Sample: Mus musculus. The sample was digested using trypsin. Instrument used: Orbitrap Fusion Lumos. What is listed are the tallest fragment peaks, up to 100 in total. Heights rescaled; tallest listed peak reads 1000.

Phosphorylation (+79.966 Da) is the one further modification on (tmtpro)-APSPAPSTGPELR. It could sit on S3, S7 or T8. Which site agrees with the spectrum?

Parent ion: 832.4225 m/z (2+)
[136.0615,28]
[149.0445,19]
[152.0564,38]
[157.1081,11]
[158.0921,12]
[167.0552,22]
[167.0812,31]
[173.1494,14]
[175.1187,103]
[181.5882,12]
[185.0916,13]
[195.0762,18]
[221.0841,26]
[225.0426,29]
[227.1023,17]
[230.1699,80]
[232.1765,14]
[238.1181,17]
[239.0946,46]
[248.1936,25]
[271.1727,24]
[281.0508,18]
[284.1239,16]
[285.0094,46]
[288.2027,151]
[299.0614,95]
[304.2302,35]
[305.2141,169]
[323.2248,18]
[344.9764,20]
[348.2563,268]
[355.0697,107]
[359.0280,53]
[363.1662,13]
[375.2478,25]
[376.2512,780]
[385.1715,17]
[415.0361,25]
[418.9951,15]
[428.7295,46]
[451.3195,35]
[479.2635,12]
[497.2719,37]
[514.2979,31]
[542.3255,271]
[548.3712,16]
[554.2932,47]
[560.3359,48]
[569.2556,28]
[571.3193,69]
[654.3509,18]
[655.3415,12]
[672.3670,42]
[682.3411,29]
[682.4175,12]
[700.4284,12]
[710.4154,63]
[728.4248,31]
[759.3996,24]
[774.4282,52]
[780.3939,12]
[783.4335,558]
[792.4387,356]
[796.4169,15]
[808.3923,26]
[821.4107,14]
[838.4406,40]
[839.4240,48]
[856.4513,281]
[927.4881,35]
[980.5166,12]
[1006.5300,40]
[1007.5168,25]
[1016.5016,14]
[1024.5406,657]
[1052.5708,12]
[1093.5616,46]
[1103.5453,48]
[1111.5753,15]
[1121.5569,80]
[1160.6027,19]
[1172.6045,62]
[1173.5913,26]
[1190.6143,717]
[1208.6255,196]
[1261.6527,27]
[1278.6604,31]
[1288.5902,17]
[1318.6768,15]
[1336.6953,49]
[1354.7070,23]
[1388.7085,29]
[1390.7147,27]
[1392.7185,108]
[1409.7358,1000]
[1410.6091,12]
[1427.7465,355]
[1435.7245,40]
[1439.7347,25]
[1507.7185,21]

The signal assigned to y(8)(2+) at 428.7295, y(8) at 856.4513 and y(10) at 1024.5406 is compatible with S3 and not with S7. ion(s): y(8)(2+) at 428.7295, y(8) at 856.4513 and y(10) at 1024.5406 | fits: S3 | does not fit: T8. S3 bears the modification, and the peptide is (tmtpro)-APS(ph)PAPSTGPELR.

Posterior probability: 0.99
Peak labels: [(175.1187, "y(1)"), (288.2027, "y(2)"), (514.2979, "y(4)"), (571.3193, "y(5)"), (672.3670, "y(6)"), (759.3996, "y(7)"), (856.4513, "y(8)"), (428.7295, "y(8)(2+)"), (927.4881, "y(9)"), (1024.5406, "y(10)"), (1288.5902, "y(12)"), (376.2512, "b(1)"), (808.3923, "b(5)"), (157.1081, "y(1)-18"), (158.0921, "y(1)-17"), (271.1727, "y(2)-17"), (497.2719, "y(4)-17"), (554.2932, "y(5)-17"), (654.3509, "y(6)-18"), (655.3415, "y(6)-17"), (838.4406, "y(8)-18"), (839.4240, "y(8)-17"), (1006.5300, "y(10)-18"), (1007.5168, "y(10)-17"), (1093.5616, "y(11)-98"), (1190.6143, "y(12)-98"), (542.3255, "b(3)-98"), (710.4154, "b(5)-98"), (1052.5708, "b(9)-98"), (1278.6604, "b(11)-98"), (348.2563, "a(1)"), (780.3939, "a(5)"), (783.4335, "parent-98(2+)"), (167.0812, "int. PS-18"), (185.0916, "int. PS"), (227.1023, "int. PE"), (284.1239, "int. GPE"), (385.1715, "int. TGPE"), (569.2556, "int. PSTGPE"), (305.2141, "whole tag")]